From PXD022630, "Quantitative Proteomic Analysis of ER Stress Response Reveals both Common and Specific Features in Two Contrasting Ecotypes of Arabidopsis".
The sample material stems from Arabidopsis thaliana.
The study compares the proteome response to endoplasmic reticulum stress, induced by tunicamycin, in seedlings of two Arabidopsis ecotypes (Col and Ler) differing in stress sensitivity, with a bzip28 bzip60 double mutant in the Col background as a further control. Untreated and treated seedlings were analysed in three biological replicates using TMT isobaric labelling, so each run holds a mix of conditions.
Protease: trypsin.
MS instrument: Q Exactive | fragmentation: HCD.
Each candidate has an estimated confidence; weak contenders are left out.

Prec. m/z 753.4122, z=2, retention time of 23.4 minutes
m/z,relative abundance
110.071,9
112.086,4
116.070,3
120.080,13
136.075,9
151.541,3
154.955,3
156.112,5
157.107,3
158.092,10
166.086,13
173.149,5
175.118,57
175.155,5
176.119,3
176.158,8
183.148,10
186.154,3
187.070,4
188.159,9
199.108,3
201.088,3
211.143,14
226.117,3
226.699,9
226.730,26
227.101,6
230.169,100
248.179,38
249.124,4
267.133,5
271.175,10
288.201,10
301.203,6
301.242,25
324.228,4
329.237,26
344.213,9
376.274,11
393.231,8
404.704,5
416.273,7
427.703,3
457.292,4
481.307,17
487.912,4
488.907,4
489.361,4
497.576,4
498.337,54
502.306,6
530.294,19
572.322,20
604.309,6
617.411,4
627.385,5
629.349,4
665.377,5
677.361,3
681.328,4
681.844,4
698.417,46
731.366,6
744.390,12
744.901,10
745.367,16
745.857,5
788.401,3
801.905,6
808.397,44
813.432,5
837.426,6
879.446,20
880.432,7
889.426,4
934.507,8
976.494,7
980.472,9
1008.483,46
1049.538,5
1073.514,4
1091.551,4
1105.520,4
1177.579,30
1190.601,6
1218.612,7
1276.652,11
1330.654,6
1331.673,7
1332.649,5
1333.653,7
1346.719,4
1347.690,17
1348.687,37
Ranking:
  [TMT6plex]-VSNYDAEPLLR | 99%
Modified residues: a TMT 6/10/11-plex tag on the N-terminus; Molecular formula: C64[13C]4H109N16[15N]O21; Calculated monoisotopic mass: 1504.8088 Da; Explained intensity: 60%
Fragment assignments: 175.118 (y1), 288.201 (y2), 498.337 (y4), 627.385 (y5), 698.417 (y6), 813.432 (y7), 976.494 (y8), 1177.579 (y10), 329.237 (b1), 416.273 (b2), 530.294 (b3), 808.397 (b5), 879.446 (b6), 1008.483 (b7), 1105.520 (b8), 1218.612 (b9), 1331.673 (b10), 157.107 (y1-H2O), 158.092 (y1-NH3), 271.175 (y2-NH3), 481.307 (y4-NH3), 1073.514 (y9-NH3), 301.242 (a1), 502.306 (a3), 980.472 (a7), 744.390 (precursor-H2O++), 744.901 (precursor-NH3++), 183.148 (PL-CO internal), 187.070 (DA internal), 199.108 (EP-CO internal), 201.088 (AE internal), 211.143 (PL internal), 227.101 (EP internal), 324.228 (PLL internal), 112.086 (imm. R-NH3), 136.075 (imm. Y), 230.169 (intact tag), 176.119 (y1 iso1)